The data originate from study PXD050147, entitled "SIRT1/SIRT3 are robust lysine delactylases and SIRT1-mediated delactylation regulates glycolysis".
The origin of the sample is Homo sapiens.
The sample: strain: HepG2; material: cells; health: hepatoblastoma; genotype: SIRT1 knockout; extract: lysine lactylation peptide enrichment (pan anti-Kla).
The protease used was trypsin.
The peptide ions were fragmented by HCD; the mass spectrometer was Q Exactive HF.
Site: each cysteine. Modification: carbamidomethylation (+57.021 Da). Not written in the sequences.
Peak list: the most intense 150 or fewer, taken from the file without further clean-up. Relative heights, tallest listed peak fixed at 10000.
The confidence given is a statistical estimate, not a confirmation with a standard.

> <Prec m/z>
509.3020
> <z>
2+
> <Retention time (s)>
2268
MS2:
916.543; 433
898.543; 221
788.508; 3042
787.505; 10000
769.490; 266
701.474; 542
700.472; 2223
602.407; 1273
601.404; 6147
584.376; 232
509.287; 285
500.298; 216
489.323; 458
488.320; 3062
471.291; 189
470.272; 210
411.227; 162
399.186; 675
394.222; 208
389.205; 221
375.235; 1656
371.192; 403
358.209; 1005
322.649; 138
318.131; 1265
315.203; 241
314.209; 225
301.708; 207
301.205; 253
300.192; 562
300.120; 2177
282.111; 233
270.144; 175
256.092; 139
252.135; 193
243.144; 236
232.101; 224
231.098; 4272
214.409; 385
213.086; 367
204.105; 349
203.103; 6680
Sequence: TESVLIK(+72.02)R (prob. 90%)
PTMs: lactylation on K7; Molecular formula: C44H80N12O15; Calculated mass: 1016.5866 Da; Bonds covered: 6 of 7; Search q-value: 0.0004; Protein match: Symplekin (SYMPK, Q92797); Taxon: Homo sapiens; Measured neutral mass: 1016.589 Da
Fragment matches:
- 787.505: y6
- 203.103: a2
- 601.404: y4
- 231.098: b2
- 488.320: y3
- 788.508: y6+i
- 700.472: y5
- 300.120: b3-H2O
- 375.235: y2
- 602.407: y4+i
- 318.131: b3
- 358.209: y2-NH3
- 399.186: b4-H2O
- 300.192: int(SVL)
- 701.474: y5+i
- 489.323: y3+i
- 916.543: y7
- 213.086: b2-H2O
- 204.105: a2+i
- 769.490: y6-H2O
- 301.205: y4^2
- 584.376: y4-NH3
- 314.209: int(IK(+72.02))
- 232.101: b2+i
- 898.543: y7-H2O
- 500.298: p-H2O^2
- 301.708: y4^2+i
- 471.291: y3-NH3